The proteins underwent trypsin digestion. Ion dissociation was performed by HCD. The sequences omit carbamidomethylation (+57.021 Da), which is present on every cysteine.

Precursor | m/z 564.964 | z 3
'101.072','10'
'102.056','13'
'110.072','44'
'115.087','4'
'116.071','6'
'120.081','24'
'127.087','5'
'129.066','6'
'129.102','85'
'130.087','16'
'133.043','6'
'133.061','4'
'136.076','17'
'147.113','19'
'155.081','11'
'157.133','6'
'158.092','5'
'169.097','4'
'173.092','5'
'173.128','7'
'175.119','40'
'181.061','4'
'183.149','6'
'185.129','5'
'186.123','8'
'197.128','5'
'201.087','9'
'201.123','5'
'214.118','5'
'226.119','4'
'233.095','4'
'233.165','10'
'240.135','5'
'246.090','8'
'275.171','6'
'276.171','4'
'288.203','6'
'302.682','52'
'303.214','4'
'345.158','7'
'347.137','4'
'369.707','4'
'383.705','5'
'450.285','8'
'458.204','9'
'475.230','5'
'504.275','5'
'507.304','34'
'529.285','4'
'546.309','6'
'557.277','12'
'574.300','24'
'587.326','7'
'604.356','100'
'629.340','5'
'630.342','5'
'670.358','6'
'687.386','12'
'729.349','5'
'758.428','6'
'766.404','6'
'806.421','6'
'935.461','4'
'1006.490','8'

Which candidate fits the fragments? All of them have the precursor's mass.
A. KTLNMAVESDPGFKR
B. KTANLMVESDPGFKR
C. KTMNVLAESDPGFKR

Answer C: KTMNVLAESDPGFKR. For the b and y ions, the match counts are 9 for A, 9 for B and 13 for C.

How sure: 99%
Annotation:
102.06: imm. E
120.08: imm. F
127.09: internal-PG-CO
155.08: internal-PG
157.13: internal-LA-CO
158.09: y1-NH3
173.09: internal-AE-CO
175.12: y1
185.13: internal-LA
186.12: internal-NV-CO
201.09: internal-AE
214.12: internal-NV
233.10: internal-TM
246.09: internal-MN
276.17: internal-FK
302.68: y5++
303.21: y2
345.16: internal-MNV
347.14: internal-TMN
450.29: y3
458.20: b4-NH3
475.23: b4
507.30: y4
546.31: a5
557.28: b5-NH3
574.30: b5
587.33: y5-NH3
604.36: y5
670.36: b6-NH3
687.39: b6
758.43: b7
806.42: y7
935.46: y8
1006.49: y9